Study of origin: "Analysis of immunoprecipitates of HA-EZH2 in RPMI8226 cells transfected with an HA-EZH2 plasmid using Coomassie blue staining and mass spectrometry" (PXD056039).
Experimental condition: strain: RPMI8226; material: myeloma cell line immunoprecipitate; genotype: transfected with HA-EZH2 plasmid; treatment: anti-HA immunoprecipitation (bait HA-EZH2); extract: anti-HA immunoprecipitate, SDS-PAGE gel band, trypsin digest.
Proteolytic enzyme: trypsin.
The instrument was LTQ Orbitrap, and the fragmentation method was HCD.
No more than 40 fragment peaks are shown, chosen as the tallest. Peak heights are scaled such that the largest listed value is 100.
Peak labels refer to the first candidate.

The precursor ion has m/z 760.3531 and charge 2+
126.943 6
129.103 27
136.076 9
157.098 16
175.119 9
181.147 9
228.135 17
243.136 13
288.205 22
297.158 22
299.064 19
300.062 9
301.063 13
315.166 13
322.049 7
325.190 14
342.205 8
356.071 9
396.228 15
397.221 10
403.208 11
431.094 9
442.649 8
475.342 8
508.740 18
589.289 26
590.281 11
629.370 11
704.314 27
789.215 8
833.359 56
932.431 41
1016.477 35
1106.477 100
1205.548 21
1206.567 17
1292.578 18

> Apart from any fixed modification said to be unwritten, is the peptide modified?
Yes; propionamide on C6.

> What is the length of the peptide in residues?
13 residues in total.

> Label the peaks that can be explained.
175.119 -> y(1), 403.208 -> y(3), 589.289 -> y(4), 704.314 -> y(5), 833.359 -> y(6), 932.431 -> y(7), 1106.477 -> y(8), 1205.548 -> y(9), 1292.578 -> y(10), 157.098 -> b(2), 228.135 -> b(3), 315.166 -> b(4), 297.158 -> b(4)-H2O, 396.228 -> b(5)-H2O, 129.103 -> a(2)

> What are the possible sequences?
GVASVC[Propionamide]VEDWNNR
Reliability: probable, 90%

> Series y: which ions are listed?
y1, y3, y4, y5, y6, y7, y8, y9 and y10.

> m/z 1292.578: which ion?
Identity of m/z 1292.578: y(10) - the last 10 residues (SVCVEDWNNR), charge 1+.

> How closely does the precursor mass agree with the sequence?
theoretical_mz=760.3515; error=+2.1 ppm.

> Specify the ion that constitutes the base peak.
m/z 1106.477 is assigned as y(8), that is, the last 8 residues (CVEDWNNR), charge 1+.